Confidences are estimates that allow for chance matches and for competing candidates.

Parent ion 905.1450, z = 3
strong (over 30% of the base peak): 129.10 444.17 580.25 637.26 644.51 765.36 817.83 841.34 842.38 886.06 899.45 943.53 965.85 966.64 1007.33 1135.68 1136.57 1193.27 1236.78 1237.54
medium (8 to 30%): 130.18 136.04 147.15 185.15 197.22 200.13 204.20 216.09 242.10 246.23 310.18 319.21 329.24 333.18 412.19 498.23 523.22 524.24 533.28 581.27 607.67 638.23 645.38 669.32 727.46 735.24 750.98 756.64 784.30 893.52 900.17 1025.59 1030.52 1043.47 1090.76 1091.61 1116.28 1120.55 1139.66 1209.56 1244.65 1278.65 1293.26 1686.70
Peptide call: KISN(deam)GEGVERVFQTHSPVVDSISVK
Est. probability: 0.85
Could also be: another sequence or form (0.15)
Modified residues: deamidation on N4 | Residues the ladder does not order: G5-E9, R10-H15, P17-D20, S21-I22
Assigned peaks: 147.15 (y1); 246.23 (y2); 333.18 (y3); 533.28 (y5); 943.53 (y9); 1030.52 (y10); 900.17 (y16(2+)); 1135.68 (y21(2+)); 1193.27 (y22(2+)); 1236.78 (y23(2+)); 1293.26 (y24(2+)); 242.10 (b2); 329.24 (b3); 444.17 (b4); 886.06 (b16(2+)); 129.10 (y1-18); 669.32 (b7-18); 1043.47 (a10); 899.45 (prec-18(3+))

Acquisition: Proteolysis was carried out with trypsin. The peptide ions were fragmented by HCD; the mass spectrometer was Orbitrap Fusion. Fragment masses are of low resolution, good to about 0.5 m/z.